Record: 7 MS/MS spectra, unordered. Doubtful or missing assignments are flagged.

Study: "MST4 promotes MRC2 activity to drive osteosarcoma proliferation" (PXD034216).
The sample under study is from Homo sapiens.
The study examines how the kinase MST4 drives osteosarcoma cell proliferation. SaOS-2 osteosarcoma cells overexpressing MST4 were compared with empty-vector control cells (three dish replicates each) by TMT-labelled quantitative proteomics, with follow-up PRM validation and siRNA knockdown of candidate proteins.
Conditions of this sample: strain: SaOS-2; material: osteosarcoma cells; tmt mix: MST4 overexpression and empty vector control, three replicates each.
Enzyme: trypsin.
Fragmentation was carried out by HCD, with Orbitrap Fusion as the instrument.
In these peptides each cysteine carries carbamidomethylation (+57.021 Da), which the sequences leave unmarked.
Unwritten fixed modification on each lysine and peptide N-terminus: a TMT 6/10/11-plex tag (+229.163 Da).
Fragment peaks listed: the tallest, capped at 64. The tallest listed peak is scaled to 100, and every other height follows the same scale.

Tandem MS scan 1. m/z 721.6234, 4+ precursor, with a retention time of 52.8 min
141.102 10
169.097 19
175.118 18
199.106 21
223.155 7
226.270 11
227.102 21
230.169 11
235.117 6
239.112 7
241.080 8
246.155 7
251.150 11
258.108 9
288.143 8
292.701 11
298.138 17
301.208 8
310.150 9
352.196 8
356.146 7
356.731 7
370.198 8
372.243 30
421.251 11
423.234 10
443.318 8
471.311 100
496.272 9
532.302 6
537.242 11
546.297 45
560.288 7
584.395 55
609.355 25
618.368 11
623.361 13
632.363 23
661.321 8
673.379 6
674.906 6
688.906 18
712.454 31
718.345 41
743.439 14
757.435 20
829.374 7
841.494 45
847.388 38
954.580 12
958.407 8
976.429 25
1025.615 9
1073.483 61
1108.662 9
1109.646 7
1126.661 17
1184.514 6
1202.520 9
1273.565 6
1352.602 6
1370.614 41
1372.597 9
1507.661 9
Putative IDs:
* AAVLQELATHLHPAEPEEGDSNVAR (confidence 99%)
Elemental formula: C121[13C]4H200N35[15N]O42 | Precursor error: -2.8 ppm | Matched intensity: 85% | Neutral mass: 2882.464 Da
Annotated peaks:
141.102 10 internal-PA-28
169.097 19 internal-PA
175.118 18 y1
199.106 21 internal-EP-28
223.155 7 internal-HL-28
226.270 11 n/a
227.102 21 internal-EP
230.169 11 cleaved tag
235.117 6 internal-HP
239.112 7 internal-TH
241.080 8 n/a
246.155 7 y2
251.150 11 internal-HL
258.108 9 internal-QE
288.143 8 n/a
292.701 11 n/a
298.138 17 internal-PAE
301.208 8 b1
310.150 9 internal-ATH
352.196 8 internal-THL
356.146 7 internal-EPE
356.731 7 n/a
370.198 8 n/a
372.243 30 b2
421.251 11 n/a
423.234 10 internal-LATH
443.318 8 a3
471.311 100 b3
496.272 9 n/a
532.302 6 n/a
537.242 11 y10^2+
546.297 45 y5
560.288 7 n/a
584.395 55 b4
609.355 25 n/a
618.368 11 n/a
623.361 13 b10-18^2+
632.363 23 b10^2+
661.321 8 y6
673.379 6 n/a
674.906 6 n/a
688.906 18 b11^2+
712.454 31 b5
718.345 41 y7
743.439 14 n/a
757.435 20 b12^2+
829.374 7 y8-18
841.494 45 b6
847.388 38 y8
954.580 12 b7
958.407 8 n/a
976.429 25 y9
1025.615 9 b8
1073.483 61 y10
1108.662 9 b9-18
1109.646 7 b9-17
1126.661 17 b9
1184.514 6 y11-18
1202.520 9 y11
1273.565 6 y12
1352.602 6 y13-18
1370.614 41 y13
1372.597 9 n/a
1507.661 9 y14

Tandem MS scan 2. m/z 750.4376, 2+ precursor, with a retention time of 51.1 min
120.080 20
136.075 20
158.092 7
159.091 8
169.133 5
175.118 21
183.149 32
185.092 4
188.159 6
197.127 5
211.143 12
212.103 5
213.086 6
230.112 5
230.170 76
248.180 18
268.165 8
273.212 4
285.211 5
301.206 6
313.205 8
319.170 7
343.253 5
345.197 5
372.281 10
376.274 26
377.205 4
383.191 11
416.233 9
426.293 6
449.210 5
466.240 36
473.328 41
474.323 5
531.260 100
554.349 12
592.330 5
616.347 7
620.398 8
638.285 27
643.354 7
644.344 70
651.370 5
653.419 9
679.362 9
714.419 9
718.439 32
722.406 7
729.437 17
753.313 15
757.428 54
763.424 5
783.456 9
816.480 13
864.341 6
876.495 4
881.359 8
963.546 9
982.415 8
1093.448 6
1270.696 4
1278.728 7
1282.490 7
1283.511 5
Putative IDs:
* M[Oxidation]IQVYFPK (confidence 90%)
Elemental formula: C66[13C]8H116N12[15N]2O16S | Precursor error: -1.1 ppm | Matched intensity: 31% | Neutral mass: 1498.861 Da
Annotated peaks:
120.080 20 immonium F
136.075 20 immonium Y
158.092 7 n/a
159.091 8 n/a
169.133 5 n/a
175.118 21 n/a
183.149 32 n/a
185.092 4 n/a
188.159 6 n/a
197.127 5 n/a
211.143 12 n/a
212.103 5 n/a
213.086 6 n/a
230.112 5 n/a
230.170 76 cleaved tag
248.180 18 n/a
268.165 8 n/a
273.212 4 n/a
285.211 5 n/a
301.206 6 n/a
313.205 8 n/a
319.170 7 n/a
343.253 5 n/a
345.197 5 n/a
372.281 10 n/a
376.274 26 y1
377.205 4 b1
383.191 11 n/a
416.233 9 n/a
426.293 6 b2-64
449.210 5 n/a
466.240 36 n/a
473.328 41 y2
474.323 5 n/a
531.260 100 n/a
554.349 12 b3-64
592.330 5 n/a
616.347 7 n/a
620.398 8 y3
638.285 27 n/a
643.354 7 n/a
644.344 70 n/a
651.370 5 n/a
653.419 9 b4-64
679.362 9 n/a
714.419 9 n/a
718.439 32 prec-64^2+
722.406 7 n/a
729.437 17 n/a
753.313 15 n/a
757.428 54 n/a
763.424 5 n/a
783.456 9 y4
816.480 13 b5-64
864.341 6 n/a
876.495 4 n/a
881.359 8 n/a
963.546 9 b6-64
982.415 8 n/a
1093.448 6 n/a
1270.696 4 n/a
1278.728 7 n/a
1282.490 7 n/a
1283.511 5 n/a

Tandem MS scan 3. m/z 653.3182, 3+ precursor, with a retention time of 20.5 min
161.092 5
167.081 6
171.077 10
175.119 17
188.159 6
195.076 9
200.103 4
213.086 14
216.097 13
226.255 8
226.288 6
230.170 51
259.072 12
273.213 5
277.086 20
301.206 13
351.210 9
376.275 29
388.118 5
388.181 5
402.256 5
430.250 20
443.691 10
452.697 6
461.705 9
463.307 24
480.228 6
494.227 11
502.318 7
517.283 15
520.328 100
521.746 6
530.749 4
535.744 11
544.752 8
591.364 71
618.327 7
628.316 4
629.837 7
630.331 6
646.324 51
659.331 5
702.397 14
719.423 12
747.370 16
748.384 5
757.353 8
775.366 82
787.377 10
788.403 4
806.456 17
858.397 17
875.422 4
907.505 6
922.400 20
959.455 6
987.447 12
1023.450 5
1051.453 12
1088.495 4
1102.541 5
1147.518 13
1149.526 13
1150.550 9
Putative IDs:
* AESEEM[Oxidation]ETSQAGSK (confidence 99%)
Elemental formula: C73[13C]8H134N18[15N]2O33S | Precursor error: -1.2 ppm | Matched intensity: 71% | Neutral mass: 1956.933 Da
Annotated peaks:
161.092 5 n/a
167.081 6 n/a
171.077 10 n/a
175.119 17 n/a
188.159 6 n/a
195.076 9 n/a
200.103 4 internal-QA
213.086 14 n/a
216.097 13 internal-SQ
226.255 8 n/a
226.288 6 n/a
230.170 51 cleaved tag
259.072 12 n/a
273.213 5 a1
277.086 20 internal-EM[Oxidation]
301.206 13 b1
351.210 9 y5-18^2+
376.275 29 y1
388.118 5 n/a
388.181 5 internal-TSQA
402.256 5 a2
430.250 20 b2
443.691 10 n/a
452.697 6 n/a
461.705 9 n/a
463.307 24 y2
480.228 6 n/a
494.227 11 n/a
502.318 7 y3-18
517.283 15 b3
520.328 100 y3
521.746 6 n/a
530.749 4 n/a
535.744 11 n/a
544.752 8 n/a
591.364 71 y4
618.327 7 a4
628.316 4 b4-18
629.837 7 n/a
630.331 6 n/a
646.324 51 b4
659.331 5 n/a
702.397 14 y5-17
719.423 12 y5
747.370 16 a5
748.384 5 n/a
757.353 8 b5-18
775.366 82 b5
787.377 10 n/a
788.403 4 n/a
806.456 17 y6
858.397 17 n/a
875.422 4 n/a
907.505 6 y7
922.400 20 b6
959.455 6 n/a
987.447 12 b7-64
1023.450 5 a7
1051.453 12 b7
1088.495 4 b8-64
1102.541 5 n/a
1147.518 13 n/a
1149.526 13 n/a
1150.550 9 n/a

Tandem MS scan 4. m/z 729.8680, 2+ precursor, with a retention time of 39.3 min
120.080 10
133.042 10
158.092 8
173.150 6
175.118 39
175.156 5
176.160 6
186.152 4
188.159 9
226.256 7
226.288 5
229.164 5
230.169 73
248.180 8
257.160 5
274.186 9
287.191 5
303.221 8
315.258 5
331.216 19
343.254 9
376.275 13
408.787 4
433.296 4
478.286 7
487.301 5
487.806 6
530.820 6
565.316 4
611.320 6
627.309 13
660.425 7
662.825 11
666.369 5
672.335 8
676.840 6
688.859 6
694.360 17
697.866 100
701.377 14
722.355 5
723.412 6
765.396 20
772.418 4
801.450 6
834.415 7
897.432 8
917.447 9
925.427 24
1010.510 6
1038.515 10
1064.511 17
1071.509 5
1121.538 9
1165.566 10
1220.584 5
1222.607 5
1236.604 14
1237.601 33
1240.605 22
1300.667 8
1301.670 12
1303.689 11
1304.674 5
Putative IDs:
* TFSEACLM[Oxidation]VR (confidence 99%)
Elemental formula: C59[13C]4H104N15[15N]O19S2 | Precursor error: +0.3 ppm | Matched intensity: 56% | Neutral mass: 1457.721 Da
Annotated peaks:
120.080 10 immonium F
133.042 10 immonium C(cam)
158.092 8 y1-17
173.150 6 n/a
175.118 39 y1
175.156 5 n/a
176.160 6 n/a
186.152 4 n/a
188.159 9 n/a
226.256 7 n/a
226.288 5 n/a
229.164 5 n/a
230.169 73 cleaved tag
248.180 8 n/a
257.160 5 y2-17
274.186 9 y2
287.191 5 n/a
303.221 8 a1
315.258 5 n/a
331.216 19 b1
343.254 9 n/a
376.275 13 n/a
408.787 4 n/a
433.296 4 n/a
478.286 7 b2
487.301 5 n/a
487.806 6 n/a
530.820 6 n/a
565.316 4 b3
611.320 6 n/a
627.309 13 n/a
660.425 7 n/a
662.825 11 n/a
666.369 5 a4
672.335 8 n/a
676.840 6 n/a
688.859 6 n/a
694.360 17 b4
697.866 100 prec-64^2+
701.377 14 y6-64
722.355 5 n/a
723.412 6 n/a
765.396 20 b5
772.418 4 n/a
801.450 6 n/a
834.415 7 n/a
897.432 8 a6
917.447 9 y8-64
925.427 24 b6
1010.510 6 a7
1038.515 10 b7
1064.511 17 y9-64
1071.509 5 n/a
1121.538 9 n/a
1165.566 10 n/a
1220.584 5 n/a
1222.607 5 n/a
1236.604 14 n/a
1237.601 33 n/a
1240.605 22 n/a
1300.667 8 n/a
1301.670 12 n/a
1303.689 11 n/a
1304.674 5 n/a

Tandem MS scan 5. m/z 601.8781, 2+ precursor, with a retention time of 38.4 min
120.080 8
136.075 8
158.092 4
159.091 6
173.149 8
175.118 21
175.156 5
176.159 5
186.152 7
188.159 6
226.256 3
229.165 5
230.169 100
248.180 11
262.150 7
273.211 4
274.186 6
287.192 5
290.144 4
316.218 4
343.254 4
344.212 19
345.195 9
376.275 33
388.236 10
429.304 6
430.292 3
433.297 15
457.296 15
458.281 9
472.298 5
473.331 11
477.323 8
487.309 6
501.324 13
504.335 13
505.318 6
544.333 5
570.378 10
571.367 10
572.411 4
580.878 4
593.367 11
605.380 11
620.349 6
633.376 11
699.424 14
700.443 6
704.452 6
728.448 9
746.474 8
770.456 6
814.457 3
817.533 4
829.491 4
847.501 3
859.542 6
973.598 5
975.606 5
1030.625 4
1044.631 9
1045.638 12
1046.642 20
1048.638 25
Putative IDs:
* NLLEAGK (confidence 50%)
* NILEAGK (confidence 50%)
Mass alone cannot separate the I and L versions.
Neutral mass: 1201.742 Da
Annotated peaks (best match):
120.080 8 n/a
136.075 8 n/a
158.092 4 n/a
159.091 6 n/a
173.149 8 n/a
175.118 21 n/a
175.156 5 n/a
176.159 5 n/a
186.152 7 n/a
188.159 6 n/a
226.256 3 n/a
229.165 5 n/a
230.169 100 cleaved tag
248.180 11 n/a
262.150 7 n/a
273.211 4 n/a
274.186 6 n/a
287.192 5 n/a
290.144 4 n/a
316.218 4 a1
343.254 4 n/a
344.212 19 b1
345.195 9 n/a
376.275 33 y1
388.236 10 n/a
429.304 6 a2
430.292 3 n/a
433.297 15 y2
457.296 15 b2
458.281 9 n/a
472.298 5 n/a
473.331 11 n/a
477.323 8 n/a
487.309 6 y3-17
501.324 13 n/a
504.335 13 y3
505.318 6 n/a
544.333 5 n/a
570.378 10 b3
571.367 10 n/a
572.411 4 n/a
580.878 4 n/a
593.367 11 prec-17^2+
605.380 11 n/a
620.349 6 n/a
633.376 11 y4
699.424 14 b4
700.443 6 n/a
704.452 6 n/a
728.448 9 y5-18
746.474 8 n/a
770.456 6 b5
814.457 3 n/a
817.533 4 n/a
829.491 4 n/a
847.501 3 n/a
859.542 6 y6
973.598 5 n/a
975.606 5 n/a
1030.625 4 n/a
1044.631 9 n/a
1045.638 12 n/a
1046.642 20 n/a
1048.638 25 n/a

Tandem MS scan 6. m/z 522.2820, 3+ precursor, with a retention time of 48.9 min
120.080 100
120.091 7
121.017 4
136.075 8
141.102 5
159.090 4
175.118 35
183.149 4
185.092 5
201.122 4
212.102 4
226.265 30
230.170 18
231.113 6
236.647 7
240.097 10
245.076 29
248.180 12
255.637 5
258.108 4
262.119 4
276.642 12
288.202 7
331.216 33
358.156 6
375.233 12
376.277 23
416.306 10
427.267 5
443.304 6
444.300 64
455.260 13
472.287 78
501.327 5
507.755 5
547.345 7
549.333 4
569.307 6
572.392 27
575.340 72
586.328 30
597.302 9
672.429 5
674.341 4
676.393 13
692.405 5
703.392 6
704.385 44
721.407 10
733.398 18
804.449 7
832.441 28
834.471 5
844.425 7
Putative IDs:
* TIMEQFNPSLR (confidence 99%)
Elemental formula: C66[13C]4H114N17[15N]O20S | Precursor error: -2.6 ppm | Matched intensity: 72% | Neutral mass: 1563.824 Da
Annotated peaks:
120.080 100 immonium F
120.091 7 n/a
121.017 4 n/a
136.075 8 n/a
141.102 5 n/a
159.090 4 n/a
175.118 35 y1
183.149 4 n/a
185.092 5 internal-PS
201.122 4 internal-SL
212.102 4 internal-NP
226.265 30 n/a
230.170 18 cleaved tag
231.113 6 n/a
236.647 7 y4^2+
240.097 10 internal-EQ-18
245.076 29 n/a
248.180 12 n/a
255.637 5 n/a
258.108 4 internal-EQ
262.119 4 internal-FN
276.642 12 n/a
288.202 7 y2
331.216 33 b1
358.156 6 n/a
375.233 12 y3
376.277 23 n/a
416.306 10 a2
427.267 5 n/a
443.304 6 n/a
444.300 64 b2
455.260 13 y4-17
472.287 78 y4
501.327 5 n/a
507.755 5 n/a
547.345 7 a3
549.333 4 n/a
569.307 6 y5-17
572.392 27 n/a
575.340 72 b3
586.328 30 y5
597.302 9 n/a
672.429 5 n/a
674.341 4 n/a
676.393 13 a4
692.405 5 n/a
703.392 6 n/a
704.385 44 b4
721.407 10 n/a
733.398 18 y6
804.449 7 a5
832.441 28 b5
834.471 5 n/a
844.425 7 y7-17

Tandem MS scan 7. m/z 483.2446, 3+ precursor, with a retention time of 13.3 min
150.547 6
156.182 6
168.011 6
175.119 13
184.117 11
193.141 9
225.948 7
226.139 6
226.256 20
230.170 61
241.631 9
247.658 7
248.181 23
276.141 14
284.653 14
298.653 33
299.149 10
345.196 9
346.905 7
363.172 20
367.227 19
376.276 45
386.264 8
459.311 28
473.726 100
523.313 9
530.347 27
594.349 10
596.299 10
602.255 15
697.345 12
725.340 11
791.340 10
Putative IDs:
* HDNEEAM[Oxidation]K (confidence 99%)
Elemental formula: C54[13C]8H100N14[15N]2O21S | Precursor error: -4.1 ppm | Matched intensity: 51% | Neutral mass: 1446.712 Da
Annotated peaks:
150.547 6 n/a
156.182 6 n/a
168.011 6 n/a
175.119 13 n/a
184.117 11 b1^2+
193.141 9 n/a
225.948 7 n/a
226.139 6 n/a
226.256 20 n/a
230.170 61 cleaved tag
241.631 9 b2^2+
247.658 7 n/a
248.181 23 n/a
276.141 14 n/a
284.653 14 n/a
298.653 33 b3^2+
299.149 10 n/a
345.196 9 n/a
346.905 7 n/a
363.172 20 b4^2+
367.227 19 b1
376.276 45 y1
386.264 8 n/a
459.311 28 y2-64
473.726 100 n/a
523.313 9 y2
530.347 27 y3-64
594.349 10 y3
596.299 10 b3
602.255 15 n/a
697.345 12 a4
725.340 11 b4
791.340 10 n/a